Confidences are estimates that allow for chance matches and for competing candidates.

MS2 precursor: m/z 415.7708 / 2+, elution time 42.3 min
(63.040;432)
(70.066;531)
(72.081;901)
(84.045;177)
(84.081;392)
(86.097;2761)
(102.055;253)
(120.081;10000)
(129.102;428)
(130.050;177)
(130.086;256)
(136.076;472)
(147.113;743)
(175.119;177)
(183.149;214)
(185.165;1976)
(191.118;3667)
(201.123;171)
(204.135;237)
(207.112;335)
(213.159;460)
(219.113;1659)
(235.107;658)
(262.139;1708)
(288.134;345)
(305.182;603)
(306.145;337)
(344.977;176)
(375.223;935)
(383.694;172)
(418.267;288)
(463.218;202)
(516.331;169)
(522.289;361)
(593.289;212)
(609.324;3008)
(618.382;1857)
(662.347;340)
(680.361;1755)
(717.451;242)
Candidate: LVSLITGK
Certainty: almost certain
Close rivals: none in contention
Modified residues: none; Chemical formula: C38H71N9O11; Explained intensity: 28%; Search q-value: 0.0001; From protein: D-alanyl-D-alanine carboxypeptidase (slr1924, P74474); Protein positions: 303-310; Taxon: Synechocystis sp.
Identified fragments:
m/z 147.113: y1+
m/z 204.135: y2+
m/z 305.182: y3+
m/z 418.267: y4+
m/z 618.382: y6+
m/z 717.451: y7+
m/z 213.159: b2+
m/z 129.102: y1-H2O+
m/z 130.086: y1-NH3+
m/z 201.123: y4-NH3++
m/z 185.165: a2+
m/z 72.081: immonium V
m/z 84.081: immonium K-NH3
m/z 86.097: immonium L/I

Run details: The sample was obtained from Synechocystis sp. PCC 6803 substr. GT-S. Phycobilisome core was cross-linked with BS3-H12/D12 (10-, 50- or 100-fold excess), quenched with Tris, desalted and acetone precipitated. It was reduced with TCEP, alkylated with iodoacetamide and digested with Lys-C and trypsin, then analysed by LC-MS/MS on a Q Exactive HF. Experimental condition: treatment: BS3 chemical cross-linking. The proteins were cleaved with trypsin. The data come from Q Exactive HF.